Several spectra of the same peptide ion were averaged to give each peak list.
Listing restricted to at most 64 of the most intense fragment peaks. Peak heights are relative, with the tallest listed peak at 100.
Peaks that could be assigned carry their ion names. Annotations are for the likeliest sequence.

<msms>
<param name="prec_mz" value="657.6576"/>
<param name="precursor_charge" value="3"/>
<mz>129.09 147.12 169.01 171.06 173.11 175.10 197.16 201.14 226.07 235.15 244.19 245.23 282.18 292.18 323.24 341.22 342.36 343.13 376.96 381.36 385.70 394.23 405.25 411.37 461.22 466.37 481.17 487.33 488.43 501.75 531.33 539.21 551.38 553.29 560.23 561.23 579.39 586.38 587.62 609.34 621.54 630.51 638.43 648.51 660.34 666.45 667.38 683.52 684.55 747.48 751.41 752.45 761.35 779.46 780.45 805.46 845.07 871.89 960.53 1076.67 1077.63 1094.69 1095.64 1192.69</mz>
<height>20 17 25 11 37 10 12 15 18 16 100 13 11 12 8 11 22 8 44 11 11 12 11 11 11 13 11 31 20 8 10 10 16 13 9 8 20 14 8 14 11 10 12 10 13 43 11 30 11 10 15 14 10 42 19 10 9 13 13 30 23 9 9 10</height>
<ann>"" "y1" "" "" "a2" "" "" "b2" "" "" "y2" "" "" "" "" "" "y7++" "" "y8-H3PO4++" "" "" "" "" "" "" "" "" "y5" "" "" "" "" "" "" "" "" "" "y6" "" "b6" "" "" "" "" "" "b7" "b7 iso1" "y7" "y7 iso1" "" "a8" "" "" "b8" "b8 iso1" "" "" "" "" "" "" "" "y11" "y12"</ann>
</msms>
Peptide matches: {"LSSSPHGIPTGSS[Phospho]PVGSVPK": "80%", "LSSSPHGIPTGS[Phospho]SPVGSVPK": "15%"}
The site of the modification is ambiguous.

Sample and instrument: The analysed material came from Zea mays. For these spectra the fragmentation method was HCD. Expect fragment mass errors of up to 0.5 m/z.